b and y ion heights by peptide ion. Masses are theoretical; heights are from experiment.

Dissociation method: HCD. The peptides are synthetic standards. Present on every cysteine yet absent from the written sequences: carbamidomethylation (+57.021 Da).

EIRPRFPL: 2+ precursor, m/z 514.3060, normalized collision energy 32
229.155	0.340 (y2)
243.134	0.040 (b2)
326.698	0.220 (b5^2)
376.223	0.050 (y3)
393.243	0.100 (y6^2)
399.235	0.070 (b3)
400.232	0.040 (b6^2)
448.759	0.080 (b7^2)
449.785	1.000 (y7^2)
629.377	0.340 (y5)

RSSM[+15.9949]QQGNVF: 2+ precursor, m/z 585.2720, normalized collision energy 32
166.086	0.380 (y1)
244.140	0.060 (b2)
265.155	0.240 (y2)
303.637	0.190 (b5^2)
331.172	0.070 (b3)
367.666	0.260 (b6^2)
396.177	0.280 (b7^2)
453.198	0.230 (b8^2)
478.208	0.390 (b4)
502.733	0.790 (b9^2)
606.266	0.400 (b5)
734.325	0.360 (b6)
791.346	0.260 (b7)
905.389	1.000 (b8)
1004.458	0.160 (b9)

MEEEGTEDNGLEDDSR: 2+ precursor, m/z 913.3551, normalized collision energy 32
175.119	0.100 (y1)
261.090	0.980 (b2)
262.151	1.000 (y2)
377.178	0.320 (y3)
390.133	0.500 (b3)
492.205	0.370 (y4)
519.176	0.120 (b4)
576.197	0.030 (b5)
621.247	0.520 (y5)
677.245	0.030 (b6)
734.332	0.170 (y6)
783.314	0.030 (y14^2)
791.353	0.540 (y7)
806.287	0.020 (b7)
905.396	0.590 (y8)
921.314	0.020 (b8)
1020.423	0.620 (y9)
1092.379	0.020 (b10)
1149.465	0.500 (y10)
1250.513	0.320 (y11)
1307.535	0.860 (y12)
1436.577	0.310 (y13)
1565.620	0.160 (y14)

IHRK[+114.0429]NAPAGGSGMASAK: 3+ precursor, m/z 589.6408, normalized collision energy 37
147.113	0.350 (y1)
218.150	0.260 (y2)
251.150	0.210 (b2)
305.182	0.350 (y3)
376.219	0.230 (y4)
382.220	0.390 (b5^2)
407.251	0.070 (b3)
417.738	0.610 (b6^2)
466.265	0.140 (b7^2)
467.227	0.190 (y11^2)
530.294	0.080 (b9^2)
564.281	0.170 (y6)
630.831	0.260 (b12^2)
651.313	0.090 (y7)
696.352	0.130 (b13^2)
708.334	0.210 (y8)
731.870	0.100 (b14^2)
758.886	0.240 (y15^2)
763.432	0.340 (b5)
765.356	1.000 (y9)
827.416	0.170 (y16^2)
834.469	0.540 (b6)
836.393	0.750 (y10)
933.446	0.800 (y11)

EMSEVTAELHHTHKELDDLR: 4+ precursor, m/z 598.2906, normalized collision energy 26
261.090	0.070 (b2)
288.203	0.380 (y2)
348.122	0.020 (b3)
403.230	0.020 (y3)
444.743	0.030 (y7^2)
505.267	0.040 (y12^3)
548.281	0.050 (y13^3)
563.796	0.030 (y9^2)
571.960	0.210 (y14^3)
605.643	1.000 (y15^3)
631.341	0.030 (y5)
632.326	0.070 (y10^2)
638.666	0.800 (y16^3)
681.680	0.210 (y17^3)
700.855	0.080 (y11^2)
710.691	0.780 (y18^3)
754.371	0.040 (y19^3)
757.397	0.060 (y12^2)
760.384	0.040 (y6)
821.918	0.070 (y13^2)
857.437	0.080 (y14^2)
907.961	0.110 (y15^2)
957.495	0.040 (y16^2)

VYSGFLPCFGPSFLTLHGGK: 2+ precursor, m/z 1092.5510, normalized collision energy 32
204.134	0.010 (y2)
261.156	0.190 (y3)
263.139	0.090 (b2)
350.171	0.040 (b3)
398.215	0.220 (y4)
407.193	0.030 (b4)
511.299	0.070 (y5)
554.261	0.180 (b5)
612.346	0.150 (y6)
667.345	0.110 (b6)
710.856	0.060 (y13^2)
725.430	0.090 (y7)
759.382	0.560 (y14^2)
815.924	0.130 (y15^2)
872.499	0.050 (y8)
959.531	0.010 (y9)
961.485	0.030 (y18^2)
1056.584	0.190 (y10)
1113.605	0.340 (y11)
1260.674	0.190 (y12)
1420.704	0.060 (y13)
1517.757	1.000 (y14)
1630.841	0.050 (y15)

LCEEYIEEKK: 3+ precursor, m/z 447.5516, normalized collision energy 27
138.108	0.010 (y2^2)
147.113	0.060 (y1)
267.150	0.020 (y4^2)
274.122	0.160 (b2)
275.208	0.160 (y2)
323.692	0.060 (y5^2)
403.165	0.050 (b3)
404.250	0.110 (y3)
405.224	0.060 (y6^2)
469.745	0.030 (y7^2)
532.207	0.180 (b4)
533.293	0.510 (y4)
534.266	0.260 (y8^2)
614.282	1.000 (y9^2)
646.377	0.200 (y5)
695.271	0.170 (b5)
808.355	0.020 (b6)
809.440	0.140 (y6)
938.483	0.120 (y7)
1067.526	0.020 (y8)

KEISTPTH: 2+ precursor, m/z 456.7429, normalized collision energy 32
156.077	1.000 (y1)
258.145	0.100 (b2)
354.177	0.600 (y3)
455.225	0.190 (y4)
542.257	0.170 (y5)
655.341	0.330 (y6)
784.384	0.190 (y7)